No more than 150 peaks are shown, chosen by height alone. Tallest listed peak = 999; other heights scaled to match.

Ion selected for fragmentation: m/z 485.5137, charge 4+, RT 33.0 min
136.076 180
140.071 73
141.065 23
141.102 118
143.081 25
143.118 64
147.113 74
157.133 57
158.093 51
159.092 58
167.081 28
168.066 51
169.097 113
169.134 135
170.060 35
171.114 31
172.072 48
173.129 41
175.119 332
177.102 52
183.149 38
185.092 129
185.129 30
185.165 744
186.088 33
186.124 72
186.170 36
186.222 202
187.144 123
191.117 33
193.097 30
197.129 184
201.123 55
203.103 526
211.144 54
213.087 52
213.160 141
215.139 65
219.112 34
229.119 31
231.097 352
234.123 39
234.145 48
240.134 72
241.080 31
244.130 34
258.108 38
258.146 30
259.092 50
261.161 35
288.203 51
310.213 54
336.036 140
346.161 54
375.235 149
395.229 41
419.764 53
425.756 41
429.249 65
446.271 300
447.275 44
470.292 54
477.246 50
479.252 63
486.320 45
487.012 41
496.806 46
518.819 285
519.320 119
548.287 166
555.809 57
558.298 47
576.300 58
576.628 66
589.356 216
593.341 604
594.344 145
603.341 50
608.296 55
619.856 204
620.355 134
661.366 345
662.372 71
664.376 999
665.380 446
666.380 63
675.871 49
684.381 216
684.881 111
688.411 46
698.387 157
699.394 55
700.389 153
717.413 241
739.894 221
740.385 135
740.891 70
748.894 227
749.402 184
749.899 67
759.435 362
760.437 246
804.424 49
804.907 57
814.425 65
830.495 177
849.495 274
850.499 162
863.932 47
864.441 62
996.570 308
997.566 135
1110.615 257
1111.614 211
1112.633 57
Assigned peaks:
  664.376 y6
  185.165 a2
  593.341 y5
  203.103 internal-TE-CO
  665.380 y6 M+1
  231.097 internal-TE
  175.119 y1
  996.570 y8
  446.271 y4
  849.495 y7
  1110.615 y9
  748.894 y12 2+
  739.894 y12-H2O 2+
  684.381 y11 2+
  1111.614 y9 M+1
  619.856 y10 2+
  197.129 internal-IT-H2O
  850.499 y7 M+1
  375.235 y3
  594.344 y5 M+1
  213.160 b2
  740.385 y12-NH3 2+
  997.566 y8 M+1
  620.355 y10 2+ M+1
  187.144 internal-IT-CO
  684.881 y11 2+ M+1
  240.134 internal-EK-H2O
  740.891 y12-NH3 2+ M+1
  429.249 y4-NH3
  215.139 internal-IT
  666.380 y6 M+2
  864.441 y14 2+ M+1
  576.300 y14 3+
  555.809 y9 2+
  804.907 y13-NH3 2+
  201.123 internal-SL
  213.087 internal-TE-H2O
  158.093 y1-NH3
  288.203 y2
  259.092 internal-EE
  675.871 y11-NH3 2+
  804.424 y13-H2O 2+
  863.932 y14 2+
  447.275 y4 M+1
  173.129 internal-SL-CO
  186.170 a2 M+1
  219.112 internal-AF
  191.117 internal-AF-CO
  241.080 internal-EE-H2O
  258.146 internal-EK
Best candidate: VITEEEKNFK[Carbamidomethyl]AFASLR, probability 0.90
PTMs: carbamidomethylation on K10 | Formula: C87H139N23O27 | Error: +2.4 ppm | Matched intensity: 60% | Bond coverage: 13 of 15 | Observed mass: 1938.026 Da | Order not fixed by the main ion series: V1-I2, T3-E4

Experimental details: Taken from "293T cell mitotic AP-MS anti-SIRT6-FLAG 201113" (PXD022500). Organism of origin: Homo sapiens. Sample conditions: strain: HEK293T; material: cells; treatment: paclitaxel (mitotic arrest); time: mitosis; medium: DMEM with 10% fetal bovine serum; extract: anti-FLAG immunoprecipitation, in-gel digest. The digesting enzyme was trypsin. Fragmentation was carried out by HCD, with Q Exactive HF as the instrument.